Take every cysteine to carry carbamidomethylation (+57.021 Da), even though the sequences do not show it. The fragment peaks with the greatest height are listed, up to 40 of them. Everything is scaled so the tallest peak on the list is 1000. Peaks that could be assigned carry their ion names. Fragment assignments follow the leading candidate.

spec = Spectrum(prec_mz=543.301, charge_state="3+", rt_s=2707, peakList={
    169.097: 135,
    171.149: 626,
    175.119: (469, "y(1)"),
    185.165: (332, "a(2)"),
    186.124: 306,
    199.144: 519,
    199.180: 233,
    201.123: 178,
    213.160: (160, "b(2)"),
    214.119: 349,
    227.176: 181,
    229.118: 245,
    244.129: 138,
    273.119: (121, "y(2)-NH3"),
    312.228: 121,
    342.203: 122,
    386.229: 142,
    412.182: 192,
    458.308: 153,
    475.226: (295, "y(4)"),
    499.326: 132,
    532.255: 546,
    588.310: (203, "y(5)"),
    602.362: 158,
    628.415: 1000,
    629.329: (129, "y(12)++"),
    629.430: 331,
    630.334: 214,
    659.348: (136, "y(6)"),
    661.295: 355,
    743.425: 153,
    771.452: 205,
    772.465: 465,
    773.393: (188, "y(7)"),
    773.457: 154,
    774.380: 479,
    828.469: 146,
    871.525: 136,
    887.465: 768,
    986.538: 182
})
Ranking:
1. LVSANVASINALNADR: fairly confident, 90%
Elemental formula: C68H118N22O24
Monoisotopic mass: 1626.8689 Da
Intensity explained: 18%
Protein: Conserved membrane protein (FRAAL5770, Q0RDR4)

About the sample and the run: Sample organism: Frankia alni ACN14a. Conditions of this sample: strain: ACN14a. Digest: trypsin. Acquisition instrument: Q Exactive.